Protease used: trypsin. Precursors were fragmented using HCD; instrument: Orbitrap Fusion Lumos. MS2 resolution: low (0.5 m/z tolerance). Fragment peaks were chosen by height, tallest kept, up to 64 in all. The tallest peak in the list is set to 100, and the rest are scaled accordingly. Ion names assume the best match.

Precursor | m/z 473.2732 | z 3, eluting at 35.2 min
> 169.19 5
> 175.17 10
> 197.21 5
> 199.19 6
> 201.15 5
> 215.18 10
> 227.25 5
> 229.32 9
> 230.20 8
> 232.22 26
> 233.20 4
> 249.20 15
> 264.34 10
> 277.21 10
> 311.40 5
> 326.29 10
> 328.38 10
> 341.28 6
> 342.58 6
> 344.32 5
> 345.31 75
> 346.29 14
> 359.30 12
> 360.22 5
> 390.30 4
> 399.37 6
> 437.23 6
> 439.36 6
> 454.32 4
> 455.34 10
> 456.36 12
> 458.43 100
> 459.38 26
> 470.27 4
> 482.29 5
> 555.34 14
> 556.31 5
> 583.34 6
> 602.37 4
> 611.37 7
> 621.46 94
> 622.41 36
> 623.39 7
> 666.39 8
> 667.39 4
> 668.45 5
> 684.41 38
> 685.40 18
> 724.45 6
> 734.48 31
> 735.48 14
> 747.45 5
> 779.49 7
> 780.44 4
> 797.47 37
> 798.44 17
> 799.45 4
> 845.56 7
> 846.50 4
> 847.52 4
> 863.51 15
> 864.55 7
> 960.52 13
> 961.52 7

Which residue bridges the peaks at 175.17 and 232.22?
That is a gap of 57.05, so it matches glycine (G) (residue mass 57.02).

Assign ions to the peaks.
175.17: y_1
215.18: y_2-NH3
232.22: y_2
341.28: b_3-H2O
345.31: y_3
359.30: b_3
399.37: b_7(2+)
456.36: b_4
458.43: y_4
459.38: y_4+i
555.34: b_5
556.31: b_5+i
621.46: y_5
666.39: b_6-H2O
684.41: b_6
685.40: b_6+i
734.48: y_6
735.48: y_6+i
779.49: b_7-H2O
797.47: b_7
798.44: b_7+i
845.56: y_7-H2O
863.51: y_7
864.55: y_7+i
960.52: b_8
961.52: b_8+i

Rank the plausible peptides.
TKEPVELYLLGR 99%

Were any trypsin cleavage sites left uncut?
Cleavage was missed after K2, for a total of 1.

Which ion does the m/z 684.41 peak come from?
The identity of the m/z 684.41 peak is b_6: the first 6 residues (TKEPVE), charge 1+.